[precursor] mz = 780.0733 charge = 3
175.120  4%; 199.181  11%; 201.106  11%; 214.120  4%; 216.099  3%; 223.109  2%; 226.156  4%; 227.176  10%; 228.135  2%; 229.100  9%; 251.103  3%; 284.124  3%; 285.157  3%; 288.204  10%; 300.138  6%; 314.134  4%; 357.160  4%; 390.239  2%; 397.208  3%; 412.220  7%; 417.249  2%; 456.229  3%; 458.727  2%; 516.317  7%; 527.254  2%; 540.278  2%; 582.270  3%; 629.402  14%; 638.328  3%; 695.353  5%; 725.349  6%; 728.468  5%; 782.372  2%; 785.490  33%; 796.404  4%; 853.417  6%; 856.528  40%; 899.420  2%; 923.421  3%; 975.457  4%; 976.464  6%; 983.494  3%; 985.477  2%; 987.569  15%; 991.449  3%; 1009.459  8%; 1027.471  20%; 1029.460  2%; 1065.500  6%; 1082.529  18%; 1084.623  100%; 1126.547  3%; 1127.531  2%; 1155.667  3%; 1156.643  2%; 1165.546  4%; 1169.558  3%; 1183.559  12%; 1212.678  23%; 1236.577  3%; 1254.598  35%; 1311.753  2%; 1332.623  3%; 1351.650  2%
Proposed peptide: PKADPTDSSQVGAPMAGVLVELR
Estimated confidence: 0.99
Chemical formula: C100H168N28O34S
Cleavages seen: 17 of 22
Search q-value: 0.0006
Protein's organism: Sordaria macrospora
Neutral mass: 2337.198 Da
Residues the ladder does not order: P1-K2, A3-D4, P5-D7
Peak identities:
175.120  4% <y1>; 199.181  11% <?>; 201.106  11% <int(PM-28)>; 214.120  4% <?>; 216.099  3% <int(SQ)>; 223.109  2% <?>; 226.156  4% <b2>; 227.176  10% <?>; 228.135  2% <int(QV)>; 229.100  9% <int(PM)>; 251.103  3% <?>; 284.124  3% <int(ADP)>; 285.157  3% <int(QVG)>; 288.204  10% <y2>; 300.138  6% <int(APM)>; 314.134  4% <int(DPT)>; 357.160  4% <int(GAPM)>; 390.239  2% <?>; 397.208  3% <?>; 412.220  7% <b4>; 417.249  2% <y3>; 456.229  3% <int(PMAGV)>; 458.727  2% <?>; 516.317  7% <y4>; 527.254  2% <?>; 540.278  2% <?>; 582.270  3% <?>; 629.402  14% <y5>; 638.328  3% <?>; 695.353  5% <?>; 725.349  6% <b7>; 728.468  5% <y6>; 782.372  2% <?>; 785.490  33% <y7>; 796.404  4% <?>; 853.417  6% <?>; 856.528  40% <y8>; 899.420  2% <b9>; 923.421  3% <?>; 975.457  4% <?>; 976.464  6% <?>; 983.494  3% <?>; 985.477  2% <?>; 987.569  15% <y9>; 991.449  3% <?>; 1009.459  8% <b10-18>; 1027.471  20% <b10>; 1029.460  2% <?>; 1065.500  6% <?>; 1082.529  18% <?>; 1084.623  100% <y10>; 1126.547  3% <b11>; 1127.531  2% <?>; 1155.667  3% <y11>; 1156.643  2% <?>; 1165.546  4% <b12-18>; 1169.558  3% <?>; 1183.559  12% <b12>; 1212.678  23% <y12>; 1236.577  3% <b13-18>; 1254.598  35% <b13>; 1311.753  2% <y13>; 1332.623  3% <?>; 1351.650  2% <b14>

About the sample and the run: Organism(s): Sordaria macrospora. Recorded for this sample: material: mycelium; medium: Sordaria Westergaard's medium with 50 nM biotin and 40 mg/L arginine; time: 4 days growth; treatment: biotin boost 10 µM, 30 min; extract: biotin affinity purification (Strep-Tactin). The digest was prepared with trypsin. Spectra were acquired on Q Exactive HF. Where isotope peaks gave a fragment's charge, it was converted to its singly charged m/z.